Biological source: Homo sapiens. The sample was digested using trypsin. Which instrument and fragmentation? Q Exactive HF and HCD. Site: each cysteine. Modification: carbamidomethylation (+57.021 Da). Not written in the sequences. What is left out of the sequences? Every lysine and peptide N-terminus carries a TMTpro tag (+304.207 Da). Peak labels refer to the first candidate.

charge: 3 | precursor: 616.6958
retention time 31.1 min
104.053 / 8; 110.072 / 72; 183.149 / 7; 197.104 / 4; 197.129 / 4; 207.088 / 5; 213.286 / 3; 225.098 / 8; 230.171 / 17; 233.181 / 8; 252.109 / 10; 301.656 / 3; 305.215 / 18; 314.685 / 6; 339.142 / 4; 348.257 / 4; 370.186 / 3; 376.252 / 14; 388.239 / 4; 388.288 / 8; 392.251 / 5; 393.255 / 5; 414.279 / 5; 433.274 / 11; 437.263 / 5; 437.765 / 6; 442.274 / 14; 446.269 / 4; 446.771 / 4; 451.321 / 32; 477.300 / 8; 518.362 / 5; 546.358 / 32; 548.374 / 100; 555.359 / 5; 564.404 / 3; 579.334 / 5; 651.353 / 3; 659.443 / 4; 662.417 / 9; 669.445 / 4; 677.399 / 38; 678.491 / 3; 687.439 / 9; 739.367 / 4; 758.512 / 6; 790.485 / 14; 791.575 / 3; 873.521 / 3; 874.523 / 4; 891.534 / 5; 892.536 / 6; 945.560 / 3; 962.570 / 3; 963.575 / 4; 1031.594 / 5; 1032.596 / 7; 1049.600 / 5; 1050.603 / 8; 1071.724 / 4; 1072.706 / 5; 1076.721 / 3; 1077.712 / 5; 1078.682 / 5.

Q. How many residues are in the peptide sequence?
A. Its length is 12 residues.

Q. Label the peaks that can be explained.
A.
* 451.321 = y1 +K
* 548.374 = y2 +P
* 662.417 = y3 +N
* 376.252 = b1 +A
* 433.274 = b2 +G
* 546.358 = b3 +I
* 677.399 = b4 +M
* 790.485 = b5 +I
* 891.534 = b6 +T
* 962.570 = b7 +A
* 1049.600 = b8 +S
* 873.521 = b6-18
* 1031.594 = b8-18
* 348.257 = a1
* 518.362 = a3
* 197.104 = SH-28 internal
* 207.088 = SH-18 internal
* 225.098 = SH internal
* 252.109 = HN internal
* 339.142 = SHN internal
* 104.053 = immonium M
* 110.072 = immonium H
* 305.215 = intact tag

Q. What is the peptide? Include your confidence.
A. AGIMITASHNPK
Confidence: 99%